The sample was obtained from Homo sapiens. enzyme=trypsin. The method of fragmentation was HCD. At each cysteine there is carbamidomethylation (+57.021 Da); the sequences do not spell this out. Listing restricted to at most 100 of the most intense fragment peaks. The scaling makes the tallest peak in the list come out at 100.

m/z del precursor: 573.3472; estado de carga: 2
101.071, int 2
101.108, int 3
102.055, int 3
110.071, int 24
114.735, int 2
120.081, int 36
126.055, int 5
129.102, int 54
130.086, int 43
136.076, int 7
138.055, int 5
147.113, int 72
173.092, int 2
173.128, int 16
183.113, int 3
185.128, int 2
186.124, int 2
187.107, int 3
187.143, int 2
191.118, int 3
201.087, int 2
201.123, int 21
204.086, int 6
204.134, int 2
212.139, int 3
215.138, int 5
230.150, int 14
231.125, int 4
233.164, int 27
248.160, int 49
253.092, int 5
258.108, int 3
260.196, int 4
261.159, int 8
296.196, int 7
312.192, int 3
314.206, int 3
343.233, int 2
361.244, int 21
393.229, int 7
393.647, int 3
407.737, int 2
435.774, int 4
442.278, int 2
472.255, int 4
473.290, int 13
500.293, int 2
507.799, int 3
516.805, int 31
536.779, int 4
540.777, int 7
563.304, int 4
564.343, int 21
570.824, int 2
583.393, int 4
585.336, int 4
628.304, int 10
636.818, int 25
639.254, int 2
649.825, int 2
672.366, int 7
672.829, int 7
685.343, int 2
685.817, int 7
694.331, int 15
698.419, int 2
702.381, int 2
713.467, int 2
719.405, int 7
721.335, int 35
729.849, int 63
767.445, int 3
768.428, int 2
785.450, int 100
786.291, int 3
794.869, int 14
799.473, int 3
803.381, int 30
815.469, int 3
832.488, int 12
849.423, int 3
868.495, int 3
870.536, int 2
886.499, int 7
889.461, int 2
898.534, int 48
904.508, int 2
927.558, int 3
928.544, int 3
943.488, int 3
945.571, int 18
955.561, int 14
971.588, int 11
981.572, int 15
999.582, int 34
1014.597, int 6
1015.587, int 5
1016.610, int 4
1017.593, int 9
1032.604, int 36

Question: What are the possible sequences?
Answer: ISLLRSDITK 99%

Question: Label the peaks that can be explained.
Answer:
101.108,Imm-K
129.102,y1-H2O
130.086,y1-NH3
147.113,y1
173.128,a2
183.113,b2-H2O
187.143,int. IT-CO
201.123,b2
215.138,int. IT
230.150,y2-H2O
248.160,y2
296.196,b3-H2O
314.206,b3
343.233,y3-H2O
361.244,y3
393.229,b7²⁺
473.290,y8²⁺
500.293,b9²⁺
507.799,y9-H2O²⁺
516.805,y9²⁺
563.304,y5
564.343,precursor-H2O²⁺
583.393,b5
702.381,y6-NH3
719.405,y6
767.445,b7-H2O
768.428,b7-NH3
785.450,b7
815.469,y7-NH3
832.488,y7
870.536,a8
898.534,b8
927.558,y8-H2O
928.544,y8-NH3
945.571,y8
971.588,a9
981.572,b9-H2O
999.582,b9
1014.597,y9-H2O
1032.604,y9

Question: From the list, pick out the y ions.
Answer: y1, y2, y3, y5, y6, y7, y8 and y9.

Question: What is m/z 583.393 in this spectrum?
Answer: The signal at m/z 583.393 corresponds to b5, namely the first 5 residues (ISLLR), charge 1+.

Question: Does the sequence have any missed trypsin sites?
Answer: Yes, 1; the enzyme did not cut after R5.

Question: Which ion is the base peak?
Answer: What appears at m/z 785.450 is b7, namely the first 7 residues (ISLLRSD), charge 1+.